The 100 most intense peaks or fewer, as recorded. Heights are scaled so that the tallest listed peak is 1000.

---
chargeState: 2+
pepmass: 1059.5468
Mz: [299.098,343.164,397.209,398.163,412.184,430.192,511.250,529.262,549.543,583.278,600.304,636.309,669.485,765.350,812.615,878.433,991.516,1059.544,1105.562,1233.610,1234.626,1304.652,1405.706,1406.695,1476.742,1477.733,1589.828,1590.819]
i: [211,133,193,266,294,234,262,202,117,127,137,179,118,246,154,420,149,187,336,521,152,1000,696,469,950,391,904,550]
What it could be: {"IDNSVLATAQNIIENEFAR": 0.99}
Calculated monoisotopic mass: 2117.0753 Da
Matched intensity: 80%
Bonds covered: 12 of 18
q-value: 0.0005
Protein match: Asparagine--tRNA ligase (asnS, B1XKH1)
Location: 286-304
Measured neutral mass: 2117.079 Da
Residues whose order the peaks leave open: I1-N3, N15-R19
Identified fragments: 636.309 y5; 765.350 y6; 878.433 y7; 991.516 y8; 1105.562 y9; 1233.610 y10; 1304.652 y11; 1405.706 y12; 1476.742 y13; 1589.828 y14; 343.164 b3; 430.192 b4; 529.262 b5; 412.184 b4-H2O; 511.250 b5-H2O; 1059.544 prec(2+); 1477.733 y13 iso1; 1590.819 y14 iso1

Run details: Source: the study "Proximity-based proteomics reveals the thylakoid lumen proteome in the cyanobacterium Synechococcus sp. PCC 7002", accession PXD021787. The study's record names Synechococcus sp. and Picosynechococcus sp. PCC 7002. APEX2 proximity labelling was used to map the thylakoid lumen proteome of the cyanobacterium Synechococcus sp. PCC 7002. Biotinylated proteins from cells expressing lumen-targeted PsbU-APEX2 were compared with those from cells expressing cytoplasmic GFP-APEX2 (two independent samples each) by label-free proteomics. The sample: strain: PCC 7002; material: cells; medium: A+ medium, 37 °C, continuous light; treatment: biotin-phenol 2.5 mM 30 min then H2O2 10 mM 1 min (APEX2 labelling); extract: streptavidin enrichment of biotinylated proteins, on-bead trypsin digest. The protease used was trypsin. Spectrometer: Q Exactive HF-X. Fragments with a clear isotope pattern were recalculated as singly charged ions.